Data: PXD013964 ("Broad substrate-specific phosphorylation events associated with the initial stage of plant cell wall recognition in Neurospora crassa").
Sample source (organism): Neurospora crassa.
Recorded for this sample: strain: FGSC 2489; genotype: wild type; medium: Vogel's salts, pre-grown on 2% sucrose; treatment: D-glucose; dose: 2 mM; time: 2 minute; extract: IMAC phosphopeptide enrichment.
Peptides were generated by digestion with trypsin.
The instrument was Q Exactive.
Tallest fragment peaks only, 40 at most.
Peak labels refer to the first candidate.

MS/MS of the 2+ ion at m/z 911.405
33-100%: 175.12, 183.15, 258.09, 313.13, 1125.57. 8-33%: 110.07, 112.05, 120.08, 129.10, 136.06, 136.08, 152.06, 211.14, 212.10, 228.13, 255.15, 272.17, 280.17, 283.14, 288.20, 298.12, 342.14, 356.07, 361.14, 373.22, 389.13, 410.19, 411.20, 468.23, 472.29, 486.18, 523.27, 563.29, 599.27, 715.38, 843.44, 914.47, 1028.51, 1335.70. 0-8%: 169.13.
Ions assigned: 175.12 (y1+), 183.15 (int. PI-CO), 211.14 (int. PI), 212.10 (int. PN), 255.15 (y2-NH3+), 258.09 (b3-H3PO4+), 272.17 (y2+), 283.14 (int. PNA), 356.07 (b3+), 373.22 (y3+), 389.13 (b4-H3PO4+), 411.20 (int. PNAQ), 472.29 (y4+), 486.18 (b5-H3PO4+), 563.29 (y11++), 599.27 (b6-H3PO4+), 715.38 (y7+), 843.44 (y8+), 914.47 (y9+), 1028.51 (y10+), 1125.57 (y11+), 1335.70 (y13+)
Sequence: GMS(+79.97)MPIPNAQGADVTPR - firm
Modified residues: phosphorylation on S3
Explained intensity: 66%
Backbone bonds with an ion: 11 of 16
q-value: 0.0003
Protein: NSDC (NCU02666, Q7SH63)
Organism: Neurospora crassa